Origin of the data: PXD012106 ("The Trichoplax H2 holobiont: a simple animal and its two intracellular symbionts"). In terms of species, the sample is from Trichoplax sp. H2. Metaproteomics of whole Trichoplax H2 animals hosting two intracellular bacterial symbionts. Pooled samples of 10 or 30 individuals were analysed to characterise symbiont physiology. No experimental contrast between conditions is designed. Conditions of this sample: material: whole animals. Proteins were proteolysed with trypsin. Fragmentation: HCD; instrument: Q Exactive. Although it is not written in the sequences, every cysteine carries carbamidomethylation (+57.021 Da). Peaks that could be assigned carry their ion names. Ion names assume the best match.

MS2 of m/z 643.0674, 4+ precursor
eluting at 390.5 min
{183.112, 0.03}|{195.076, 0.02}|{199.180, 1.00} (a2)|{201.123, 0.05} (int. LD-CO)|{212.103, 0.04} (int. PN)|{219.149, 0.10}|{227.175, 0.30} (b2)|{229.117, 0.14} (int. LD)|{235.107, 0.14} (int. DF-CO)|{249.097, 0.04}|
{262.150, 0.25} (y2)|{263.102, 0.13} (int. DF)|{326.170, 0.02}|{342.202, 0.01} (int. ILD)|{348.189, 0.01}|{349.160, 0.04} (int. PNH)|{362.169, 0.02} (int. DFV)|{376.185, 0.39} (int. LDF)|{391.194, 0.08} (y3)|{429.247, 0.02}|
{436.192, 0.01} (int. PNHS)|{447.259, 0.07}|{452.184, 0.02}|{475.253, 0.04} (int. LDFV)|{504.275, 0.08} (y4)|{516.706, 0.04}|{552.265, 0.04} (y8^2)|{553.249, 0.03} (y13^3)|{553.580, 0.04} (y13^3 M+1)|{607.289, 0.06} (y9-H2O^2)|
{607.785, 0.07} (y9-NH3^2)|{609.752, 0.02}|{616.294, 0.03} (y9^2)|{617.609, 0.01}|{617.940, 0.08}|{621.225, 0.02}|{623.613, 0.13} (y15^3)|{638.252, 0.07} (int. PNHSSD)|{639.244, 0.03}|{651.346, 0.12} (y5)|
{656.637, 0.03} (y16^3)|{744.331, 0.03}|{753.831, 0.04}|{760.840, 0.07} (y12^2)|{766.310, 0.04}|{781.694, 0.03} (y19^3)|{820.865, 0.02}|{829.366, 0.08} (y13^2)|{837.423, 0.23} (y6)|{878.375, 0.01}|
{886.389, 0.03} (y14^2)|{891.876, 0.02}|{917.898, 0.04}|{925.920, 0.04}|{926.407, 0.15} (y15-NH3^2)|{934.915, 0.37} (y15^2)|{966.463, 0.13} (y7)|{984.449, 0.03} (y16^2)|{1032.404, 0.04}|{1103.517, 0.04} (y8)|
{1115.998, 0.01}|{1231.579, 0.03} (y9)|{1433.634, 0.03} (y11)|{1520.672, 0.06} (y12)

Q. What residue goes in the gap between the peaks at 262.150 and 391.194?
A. For a gap of 129.044, the match is glutamate (E), with residue mass 129.043.

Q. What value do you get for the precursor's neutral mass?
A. 2568.240 Da = 4 × (m/z − 1.00728).

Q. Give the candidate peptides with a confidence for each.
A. LILDFVPNHSSDQHEWFIESR
Conf.: 0.99

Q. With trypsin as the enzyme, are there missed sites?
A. No missed sites.

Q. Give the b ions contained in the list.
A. b2.

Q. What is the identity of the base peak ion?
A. m/z 199.180 corresponds to a2, i.e. the first 2 residues (LI), charge 1+, minus CO.